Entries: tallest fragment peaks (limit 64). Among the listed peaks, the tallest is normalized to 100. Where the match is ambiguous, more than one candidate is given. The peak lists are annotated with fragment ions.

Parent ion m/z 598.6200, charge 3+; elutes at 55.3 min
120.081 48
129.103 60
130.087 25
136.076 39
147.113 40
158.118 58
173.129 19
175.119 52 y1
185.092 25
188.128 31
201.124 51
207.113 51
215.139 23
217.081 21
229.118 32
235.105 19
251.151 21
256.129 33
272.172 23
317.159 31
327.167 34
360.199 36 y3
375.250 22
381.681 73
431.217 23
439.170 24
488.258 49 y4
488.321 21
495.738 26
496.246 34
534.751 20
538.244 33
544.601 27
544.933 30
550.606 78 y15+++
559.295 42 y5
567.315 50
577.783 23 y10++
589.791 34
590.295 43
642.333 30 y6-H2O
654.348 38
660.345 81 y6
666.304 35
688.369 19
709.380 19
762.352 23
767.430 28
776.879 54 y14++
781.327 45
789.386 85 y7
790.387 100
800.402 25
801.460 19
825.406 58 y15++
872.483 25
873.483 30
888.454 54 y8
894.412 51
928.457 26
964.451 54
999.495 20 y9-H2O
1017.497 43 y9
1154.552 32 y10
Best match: [+43.0058]-TPGNNLHEVETAQGQR
Match confidence: 0.99
Alternative assignments: -
Mods: carbamylation on the N-terminus
Error: -3.9 ppm
Bonds covered: 11 of 15
Order not fixed by the main ion series: G3-L6, G14-Q15

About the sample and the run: The sample was sourced from Homo sapiens. Recorded for this sample: run type: fraction series; strain: HEK293; material: cells; dose: 250 µg peptide; fraction: 03. The digestion used trypsin. Fragmentation type: HCD.